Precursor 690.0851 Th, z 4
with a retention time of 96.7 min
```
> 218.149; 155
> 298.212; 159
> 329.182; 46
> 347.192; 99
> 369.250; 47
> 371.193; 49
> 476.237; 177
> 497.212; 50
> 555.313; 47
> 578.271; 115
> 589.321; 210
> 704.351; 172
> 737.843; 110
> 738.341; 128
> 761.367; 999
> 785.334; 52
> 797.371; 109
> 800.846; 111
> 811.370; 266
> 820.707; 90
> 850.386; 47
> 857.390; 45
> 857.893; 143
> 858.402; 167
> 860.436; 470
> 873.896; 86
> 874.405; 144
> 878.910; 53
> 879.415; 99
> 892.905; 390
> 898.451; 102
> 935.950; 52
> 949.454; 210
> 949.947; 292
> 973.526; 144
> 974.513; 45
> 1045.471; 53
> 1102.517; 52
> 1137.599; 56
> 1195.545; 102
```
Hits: {"AILAGELDDLPEQAFYLVGDIEEAK and a calcium ion in place of two protons (+37.947 Da), position not fixed by the fragments": "90%"}
Precursor neutral mass: 2756.311 Da
Marked peaks:
```
> 218.149; 155 [y2]
> 298.212; 159 [b3]
> 329.182; 46 [y3-H2O]
> 347.192; 99 [y3]
> 369.250; 47 [b4]
> 371.193; 49 [int(LAGE)]
> 476.237; 177 [y4]
> 497.212; 50 [unassigned]
> 555.313; 47 [b6]
> 578.271; 115 [unassigned]
> 589.321; 210 [y5]
> 704.351; 172 [y6]
> 737.843; 110 [unassigned]
> 738.341; 128 [unassigned]
> 761.367; 999 [y7]
> 785.334; 52 [unassigned]
> 797.371; 109 [unassigned]
> 800.846; 111 [unassigned]
> 811.370; 266 [unassigned]
> 820.707; 90 [unassigned]
> 850.386; 47 [unassigned]
> 857.390; 45 [unassigned]
> 857.893; 143 [unassigned]
> 858.402; 167 [unassigned]
> 860.436; 470 [y8]
> 873.896; 86 [y15²⁺]
> 874.405; 144 [y15²⁺ isotope]
> 878.910; 53 [unassigned]
> 879.415; 99 [unassigned]
> 892.905; 390 [unassigned]
> 898.451; 102 [b9]
> 935.950; 52 [unassigned]
> 949.454; 210 [unassigned]
> 949.947; 292 [unassigned]
> 973.526; 144 [y9]
> 974.513; 45 [unassigned]
> 1045.471; 53 [y18²⁺]
> 1102.517; 52 [unassigned]
> 1137.599; 56 [unassigned]
> 1195.545; 102 [unassigned]
```

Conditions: The biological source of the sample is Synechocystis sp. PCC 6803 substr. GT-S. The sample: treatment: BS3 chemical cross-linking. Enzyme used for proteolysis: trypsin. These spectra were measured on Q Exactive HF.